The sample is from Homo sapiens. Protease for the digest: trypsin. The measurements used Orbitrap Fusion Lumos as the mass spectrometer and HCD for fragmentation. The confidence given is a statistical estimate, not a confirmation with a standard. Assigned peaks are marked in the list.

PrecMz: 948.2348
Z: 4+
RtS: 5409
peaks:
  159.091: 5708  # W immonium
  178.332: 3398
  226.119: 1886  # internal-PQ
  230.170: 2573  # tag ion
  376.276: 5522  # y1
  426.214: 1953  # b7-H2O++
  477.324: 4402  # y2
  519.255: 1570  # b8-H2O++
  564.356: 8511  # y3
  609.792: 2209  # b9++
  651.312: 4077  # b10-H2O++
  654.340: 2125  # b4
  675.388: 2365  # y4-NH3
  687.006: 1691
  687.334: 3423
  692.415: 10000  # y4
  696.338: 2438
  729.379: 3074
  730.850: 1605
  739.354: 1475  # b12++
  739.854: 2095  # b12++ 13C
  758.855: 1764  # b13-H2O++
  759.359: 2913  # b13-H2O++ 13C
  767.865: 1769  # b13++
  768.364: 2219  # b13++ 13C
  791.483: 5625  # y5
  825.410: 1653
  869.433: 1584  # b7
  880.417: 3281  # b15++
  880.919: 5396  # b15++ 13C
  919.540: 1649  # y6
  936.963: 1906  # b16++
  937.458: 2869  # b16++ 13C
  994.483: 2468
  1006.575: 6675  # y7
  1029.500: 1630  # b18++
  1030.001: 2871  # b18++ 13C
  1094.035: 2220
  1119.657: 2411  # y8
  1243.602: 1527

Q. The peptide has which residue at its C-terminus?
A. Lysine [K].

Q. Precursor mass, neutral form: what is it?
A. By the relation M = (m/z − 1.00728) × 4, M is 3788.910 Da.

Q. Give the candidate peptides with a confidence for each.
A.
1) (+229.16)-EASHAGSWYTASGPQLNAQLEGWLSQVQSTK(+229.16) (almost certain, 99%)

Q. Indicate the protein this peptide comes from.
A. Protein MEMO1 (MEMO1, Q9Y316), residues 9 to 39.